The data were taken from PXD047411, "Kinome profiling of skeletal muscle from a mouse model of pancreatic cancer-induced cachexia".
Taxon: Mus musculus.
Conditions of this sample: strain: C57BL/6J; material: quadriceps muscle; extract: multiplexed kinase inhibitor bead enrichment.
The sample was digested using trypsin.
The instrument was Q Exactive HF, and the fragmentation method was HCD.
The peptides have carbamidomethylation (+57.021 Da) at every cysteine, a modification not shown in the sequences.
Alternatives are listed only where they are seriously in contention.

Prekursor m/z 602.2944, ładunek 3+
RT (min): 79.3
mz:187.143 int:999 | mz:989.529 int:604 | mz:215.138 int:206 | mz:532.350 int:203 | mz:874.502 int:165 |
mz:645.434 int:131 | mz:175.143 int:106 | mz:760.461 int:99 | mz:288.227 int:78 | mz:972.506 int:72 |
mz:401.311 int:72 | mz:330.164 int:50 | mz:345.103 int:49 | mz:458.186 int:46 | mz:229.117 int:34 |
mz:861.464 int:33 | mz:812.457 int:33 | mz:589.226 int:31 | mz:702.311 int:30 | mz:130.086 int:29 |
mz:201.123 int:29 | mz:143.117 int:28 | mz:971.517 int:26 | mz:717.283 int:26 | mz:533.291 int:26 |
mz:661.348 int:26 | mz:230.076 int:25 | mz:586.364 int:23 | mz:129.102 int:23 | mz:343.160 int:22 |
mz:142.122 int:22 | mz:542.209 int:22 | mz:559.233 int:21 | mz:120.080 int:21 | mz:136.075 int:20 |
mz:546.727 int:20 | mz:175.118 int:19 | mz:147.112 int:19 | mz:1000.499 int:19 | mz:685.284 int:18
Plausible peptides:
  QAEMEGAVQSIQGELSK	90%
Modified residues: none | Monoisotopic mass: 1803.8673 Da | Protein's organism: Mus musculus | Precursor neutral mass: 1803.861 Da
Annotation: 147.11 y1; 533.29 y5; 661.35 y6; 861.46 y8; 989.53 y9; 589.23 b5; 717.28 b7; 129.10 y1-H2O; 130.09 y1-NH3; 971.52 y9-H2O; 972.51 y9-NH3; 330.16 internal ELS